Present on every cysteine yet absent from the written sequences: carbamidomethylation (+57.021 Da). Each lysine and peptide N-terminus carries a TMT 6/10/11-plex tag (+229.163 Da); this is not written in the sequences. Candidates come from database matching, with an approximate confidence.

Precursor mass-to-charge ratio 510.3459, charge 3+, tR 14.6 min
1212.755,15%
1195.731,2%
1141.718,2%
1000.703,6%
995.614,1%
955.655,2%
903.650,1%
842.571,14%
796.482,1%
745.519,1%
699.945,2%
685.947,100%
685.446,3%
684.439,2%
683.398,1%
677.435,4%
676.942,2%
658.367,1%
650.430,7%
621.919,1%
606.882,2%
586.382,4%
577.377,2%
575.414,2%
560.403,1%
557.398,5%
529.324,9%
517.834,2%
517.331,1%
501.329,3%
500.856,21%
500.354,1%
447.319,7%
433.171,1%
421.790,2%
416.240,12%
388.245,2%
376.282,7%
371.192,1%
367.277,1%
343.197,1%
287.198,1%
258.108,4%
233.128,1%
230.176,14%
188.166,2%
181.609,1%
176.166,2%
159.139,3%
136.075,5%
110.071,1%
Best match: GEIPGLKK
Conf.: 0.99
Modifications: only the fixed ones
Formula: C62[13C]12H128N13[15N]3O17
Monoisotopic mass: 1527.9957 Da
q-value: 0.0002
Residues whose order the peaks leave open: none
Peak assignments: 376.282 y1+, 367.277 y2++, 903.650 y4+, 1000.703 y5+, 500.856 y5++, 557.398 y6++, 621.919 y7++, 287.198 b1+, 416.240 b2+, 529.324 b3+, 683.398 b5+, 796.482 b6+, 577.377 b7++, 388.245 a2+, 501.329 a3+

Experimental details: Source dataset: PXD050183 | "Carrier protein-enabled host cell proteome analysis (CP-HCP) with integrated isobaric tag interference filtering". Origin (species): Escherichia coli. Experimental condition: strain: DH5-alpha; material: cell lysate digest; medium: LB broth. The peptides result from digestion with trypsin. Fragmentation by HCD; spectra measured on Orbitrap Fusion.